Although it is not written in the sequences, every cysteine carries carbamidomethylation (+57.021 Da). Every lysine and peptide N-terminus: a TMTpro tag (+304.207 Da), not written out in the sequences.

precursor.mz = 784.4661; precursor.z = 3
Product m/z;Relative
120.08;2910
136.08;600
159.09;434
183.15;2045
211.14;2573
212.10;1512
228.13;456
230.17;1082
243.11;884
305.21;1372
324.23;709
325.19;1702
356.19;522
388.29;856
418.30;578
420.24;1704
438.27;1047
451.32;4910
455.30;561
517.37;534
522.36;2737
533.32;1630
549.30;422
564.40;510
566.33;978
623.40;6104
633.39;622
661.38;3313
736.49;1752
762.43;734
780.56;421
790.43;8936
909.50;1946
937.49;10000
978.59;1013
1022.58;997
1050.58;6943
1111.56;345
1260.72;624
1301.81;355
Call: DLQEFIPLINQITAK
Conf.: 0.99
Intensity explained: 88%
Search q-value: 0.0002
Organism: Mus musculus
Measured neutral mass: 2350.376 Da
What each peak is:
ion	m/z
imm(F)	120.08
internal IP-CO	183.15
internal IP	211.14
internal IN	228.13
internal NQ	243.11
tag ion	305.21
internal IPL	324.23
internal INQ	356.19
b1	420.24
internal PLIN	438.27
y1	451.32
y2	522.36
b2	533.32
internal PLINQ	566.33
y3	623.40
a3	633.39
b3	661.38
y4	736.49
a4	762.43
b4	790.43
a5	909.50
b5	937.49
y6	978.59
a6	1022.58
b6	1050.58
b8	1260.72
y9	1301.81

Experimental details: Material from Mus musculus was analysed. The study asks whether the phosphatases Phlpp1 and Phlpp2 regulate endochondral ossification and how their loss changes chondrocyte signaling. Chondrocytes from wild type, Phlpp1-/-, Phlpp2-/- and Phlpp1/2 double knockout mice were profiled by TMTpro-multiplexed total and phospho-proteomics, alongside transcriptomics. Conditions of this sample: material: chondrocytes; extract: total protein (unenriched); fraction: 07. Digestion enzyme: trypsin. The instrument used was Orbitrap Fusion Lumos.